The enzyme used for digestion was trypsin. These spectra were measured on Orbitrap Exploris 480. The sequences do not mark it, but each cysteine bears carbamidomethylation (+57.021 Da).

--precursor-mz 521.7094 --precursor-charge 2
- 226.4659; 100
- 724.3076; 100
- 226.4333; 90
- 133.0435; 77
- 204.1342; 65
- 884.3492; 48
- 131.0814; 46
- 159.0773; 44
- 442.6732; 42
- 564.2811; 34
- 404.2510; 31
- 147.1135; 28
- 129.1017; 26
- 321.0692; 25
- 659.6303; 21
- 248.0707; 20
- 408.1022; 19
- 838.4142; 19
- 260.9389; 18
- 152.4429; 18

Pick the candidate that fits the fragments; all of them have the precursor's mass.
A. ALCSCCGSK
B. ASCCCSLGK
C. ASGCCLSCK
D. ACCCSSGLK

B
Compare the matched b and y ions: 1 for A, 8 for B, 4 for C and 2 for D.

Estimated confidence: 99%
Ions assigned:
* 724.3076 = y6
* 133.0435 = immonium C(cam)
* 204.1342 = y2
* 884.3492 = y7
* 131.0814 = a2
* 159.0773 = b2
* 442.6732 = y7++
* 564.2811 = y5
* 404.2510 = y4
* 147.1135 = y1
* 129.1017 = y1-H2O
* 321.0692 = int. CC
* 248.0707 = int. SC
* 408.1022 = int. SCC